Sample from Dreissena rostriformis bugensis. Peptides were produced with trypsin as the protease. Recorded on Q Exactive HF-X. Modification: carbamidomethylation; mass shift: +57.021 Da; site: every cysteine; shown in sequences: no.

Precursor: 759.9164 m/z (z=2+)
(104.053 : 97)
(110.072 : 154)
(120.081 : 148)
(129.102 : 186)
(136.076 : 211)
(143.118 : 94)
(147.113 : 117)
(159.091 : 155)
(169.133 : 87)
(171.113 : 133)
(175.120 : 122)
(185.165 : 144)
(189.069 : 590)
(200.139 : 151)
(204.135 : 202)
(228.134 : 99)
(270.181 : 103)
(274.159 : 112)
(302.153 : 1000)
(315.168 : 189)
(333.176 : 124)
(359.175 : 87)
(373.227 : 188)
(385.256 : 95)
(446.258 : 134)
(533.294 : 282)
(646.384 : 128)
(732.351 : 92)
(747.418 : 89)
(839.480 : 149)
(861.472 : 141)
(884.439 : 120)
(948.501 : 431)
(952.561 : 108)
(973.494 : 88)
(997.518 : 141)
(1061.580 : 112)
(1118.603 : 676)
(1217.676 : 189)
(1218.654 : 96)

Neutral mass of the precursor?
It is 1517.818 Da, since (m/z − 1.00728) × 2 gives that value.

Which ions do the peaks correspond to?
147.113 -> y1 +K, 204.135 -> y2 +G, 333.176 -> y3 +E, 446.258 -> y4 +L, 533.294 -> y5 +S, 646.384 -> y6 +L, 747.418 -> y7 +T, 861.472 -> y8 +N, 948.501 -> y9 +S, 1061.580 -> y10 +L, 1118.603 -> y11 +G, 1217.676 -> y12 +V, 189.069 -> b2 +MG, 302.153 -> b3 +L, 129.102 -> y1-H2O, 315.168 -> y3-H2O, 274.159 -> a3, 143.118 -> int GL-CO, 171.113 -> int GL, 270.181 -> int GLV, 104.053 -> M immonium

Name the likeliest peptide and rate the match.
MGLVGLSNTLSLEGK, probability 99%

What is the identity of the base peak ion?
Ion: b3. m/z: 302.153. Corresponds to the first 3 residues (MGL), charge 1+.